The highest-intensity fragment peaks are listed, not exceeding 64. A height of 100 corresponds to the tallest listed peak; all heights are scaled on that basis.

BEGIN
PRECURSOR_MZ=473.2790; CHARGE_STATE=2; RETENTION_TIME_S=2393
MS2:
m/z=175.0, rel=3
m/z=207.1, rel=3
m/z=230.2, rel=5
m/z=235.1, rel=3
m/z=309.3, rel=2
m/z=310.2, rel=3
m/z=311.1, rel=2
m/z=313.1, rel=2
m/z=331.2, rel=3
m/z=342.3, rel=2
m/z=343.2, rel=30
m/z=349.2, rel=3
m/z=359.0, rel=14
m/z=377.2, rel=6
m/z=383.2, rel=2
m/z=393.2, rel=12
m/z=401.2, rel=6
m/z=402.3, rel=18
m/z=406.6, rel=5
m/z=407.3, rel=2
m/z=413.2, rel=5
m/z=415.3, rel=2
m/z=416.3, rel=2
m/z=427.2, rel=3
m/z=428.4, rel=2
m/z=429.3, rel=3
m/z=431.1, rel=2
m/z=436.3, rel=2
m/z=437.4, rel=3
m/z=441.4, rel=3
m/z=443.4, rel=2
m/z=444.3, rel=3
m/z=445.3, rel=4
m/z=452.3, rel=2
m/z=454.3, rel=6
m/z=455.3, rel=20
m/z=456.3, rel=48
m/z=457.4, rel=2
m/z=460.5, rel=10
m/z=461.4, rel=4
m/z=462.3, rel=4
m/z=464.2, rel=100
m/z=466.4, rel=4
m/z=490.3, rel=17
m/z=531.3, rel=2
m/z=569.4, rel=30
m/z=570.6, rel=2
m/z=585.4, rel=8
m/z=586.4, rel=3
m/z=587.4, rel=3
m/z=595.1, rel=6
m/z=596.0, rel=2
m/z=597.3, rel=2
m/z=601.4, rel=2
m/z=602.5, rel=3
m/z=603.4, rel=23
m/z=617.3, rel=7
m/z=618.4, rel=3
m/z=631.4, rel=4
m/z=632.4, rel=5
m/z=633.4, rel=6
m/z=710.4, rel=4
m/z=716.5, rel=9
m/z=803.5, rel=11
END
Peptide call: AASFILPAR
Match probability: 0.99
Explained intensity: 67%
Backbone bonds with an ion: 5 of 8
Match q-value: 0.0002
Precursor neutral mass: 944.543 Da
Order taken from the database: P7-R9
Annotation: [(464.2, "parent-H2O++"), (456.3, "y4+"), (343.2, "y3+"), (569.4, "y5+"), (603.4, "b6+"), (402.3, "y7++"), (490.3, "b5+"), (359.0, "y6++"), (393.2, "y7-H2O++"), (803.5, "y7+"), (716.5, "y6+"), (585.4, "b6-H2O+"), (377.2, "b4+"), (230.2, "b3+"), (462.3, "a5+"), (349.2, "a4+"), (586.4, "b6-H2O+ M+1"), (457.4, "y4+ M+1"), (570.6, "y5+ M+1")]

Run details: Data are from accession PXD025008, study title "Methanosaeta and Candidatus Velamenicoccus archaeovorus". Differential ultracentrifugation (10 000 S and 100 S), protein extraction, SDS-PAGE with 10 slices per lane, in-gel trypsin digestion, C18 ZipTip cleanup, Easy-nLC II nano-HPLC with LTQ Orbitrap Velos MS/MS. Conditions of this sample: run type: fraction series; organism: Methanosaeta and Candidatus Velamenicoccus archaeovorus (enrichment culture); material: cells; medium: methanogenic medium with limonene as carbon source; extract: 10 000 S pellet (10kS cells); fraction: gel slice 01. Enzyme used for proteolysis: trypsin. The instrument was LTQ Orbitrap Velos, and the fragmentation method was CID. MS2 resolution: low (0.5 m/z tolerance).